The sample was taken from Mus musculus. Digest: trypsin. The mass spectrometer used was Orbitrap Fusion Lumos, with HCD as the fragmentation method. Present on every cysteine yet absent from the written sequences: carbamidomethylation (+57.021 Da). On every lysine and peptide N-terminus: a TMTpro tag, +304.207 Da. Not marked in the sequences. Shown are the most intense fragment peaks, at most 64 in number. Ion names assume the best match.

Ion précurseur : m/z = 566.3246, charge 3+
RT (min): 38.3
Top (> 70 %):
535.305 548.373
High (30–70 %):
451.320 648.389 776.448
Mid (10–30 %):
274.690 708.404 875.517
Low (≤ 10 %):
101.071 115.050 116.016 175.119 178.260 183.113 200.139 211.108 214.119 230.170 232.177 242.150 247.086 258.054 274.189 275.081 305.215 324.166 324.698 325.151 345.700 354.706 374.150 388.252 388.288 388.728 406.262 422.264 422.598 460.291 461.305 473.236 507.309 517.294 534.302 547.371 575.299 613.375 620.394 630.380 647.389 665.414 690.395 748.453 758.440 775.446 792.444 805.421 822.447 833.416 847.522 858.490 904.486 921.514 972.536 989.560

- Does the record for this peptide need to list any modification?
  No modification to report.

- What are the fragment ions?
  548.373 y2
535.305 b2
776.448 b4
648.389 b3
451.320 y1
274.690 y2++
875.517 b5
708.404 y3
822.447 y4
101.071 Q immonium
620.394 a3
989.560 b6
305.215 whole tag
406.262 b1
214.119 internal VN
748.453 a4
805.421 y4-NH3
354.706 y3++
275.081 internal NC
507.309 a2
242.150 internal IQ
374.150 internal VNC
904.486 y5-NH3
630.380 b3-H2O
921.514 y5
517.294 b2-H2O
858.490 b5-NH3
847.522 a5
758.440 b4-H2O
972.536 b6-NH3
690.395 y3-H2O
247.086 internal NC-CO

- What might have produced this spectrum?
    TEIQVNCPK | almost certain, 99%